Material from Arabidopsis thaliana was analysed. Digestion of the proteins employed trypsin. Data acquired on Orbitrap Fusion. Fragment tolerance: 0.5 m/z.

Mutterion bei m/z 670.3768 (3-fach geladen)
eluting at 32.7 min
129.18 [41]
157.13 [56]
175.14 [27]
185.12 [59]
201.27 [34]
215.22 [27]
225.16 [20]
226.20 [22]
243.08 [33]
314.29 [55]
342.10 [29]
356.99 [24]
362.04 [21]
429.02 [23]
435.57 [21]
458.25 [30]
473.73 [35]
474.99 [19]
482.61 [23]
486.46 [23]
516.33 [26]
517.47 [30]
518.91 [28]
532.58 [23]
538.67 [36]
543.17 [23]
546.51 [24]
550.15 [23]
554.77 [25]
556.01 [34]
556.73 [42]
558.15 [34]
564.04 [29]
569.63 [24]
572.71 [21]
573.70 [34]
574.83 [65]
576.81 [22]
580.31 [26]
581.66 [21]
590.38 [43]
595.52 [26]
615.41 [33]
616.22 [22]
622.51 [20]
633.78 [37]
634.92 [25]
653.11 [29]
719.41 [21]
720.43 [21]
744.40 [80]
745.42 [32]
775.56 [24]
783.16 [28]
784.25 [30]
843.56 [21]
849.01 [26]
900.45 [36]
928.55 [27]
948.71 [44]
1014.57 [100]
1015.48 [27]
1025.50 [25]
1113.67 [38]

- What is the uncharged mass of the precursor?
  The m/z less the proton mass (1.00728), all multiplied by 3, is 2008.109 Da.

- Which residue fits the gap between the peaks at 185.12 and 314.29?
  The match is glutamate (E): gap 129.17, residue mass 129.04.

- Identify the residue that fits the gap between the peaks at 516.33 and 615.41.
  That is a gap of 99.08, so it matches valine (V) (residue mass 99.07).

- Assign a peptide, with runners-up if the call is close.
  {"LAELQVNKVNGVEVNNLR": "99%"}

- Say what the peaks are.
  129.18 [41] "?"
157.13 [56] "a2+ or y1-H2O+"
175.14 [27] "y1+"
185.12 [59] "b2+"
201.27 [34] "?"
215.22 [27] "?"
225.16 [20] "?"
226.20 [22] "?"
243.08 [33] "?"
314.29 [55] "b3+"
342.10 [29] "?"
356.99 [24] "?"
362.04 [21] "?"
429.02 [23] "?"
435.57 [21] "?"
458.25 [30] "?"
473.73 [35] "?"
474.99 [19] "?"
482.61 [23] "?"
486.46 [23] "?"
516.33 [26] "y4+"
517.47 [30] "?"
518.91 [28] "?"
532.58 [23] "?"
538.67 [36] "?"
543.17 [23] "?"
546.51 [24] "b10-H2O++"
550.15 [23] "?"
554.77 [25] "?"
556.01 [34] "?"
556.73 [42] "?"
558.15 [34] "?"
564.04 [29] "?"
569.63 [24] "?"
572.71 [21] "?"
573.70 [34] "?"
574.83 [65] "?"
576.81 [22] "?"
580.31 [26] "?"
581.66 [21] "?"
590.38 [43] "?"
595.52 [26] "?"
615.41 [33] "y5+"
616.22 [22] "?"
622.51 [20] "?"
633.78 [37] "b12++"
634.92 [25] "?"
653.11 [29] "?"
719.41 [21] "?"
720.43 [21] "?"
744.40 [80] "y6+"
745.42 [32] "y6+ M+1"
775.56 [24] "?"
783.16 [28] "y14-H2O++"
784.25 [30] "?"
843.56 [21] "y7+"
849.01 [26] "?"
900.45 [36] "y8+"
928.55 [27] "?"
948.71 [44] "y17++"
1014.57 [100] "y9+"
1015.48 [27] "y9+ M+1"
1025.50 [25] "?"
1113.67 [38] "y10+"

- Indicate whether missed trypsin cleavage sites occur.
  The count is 1, after K8.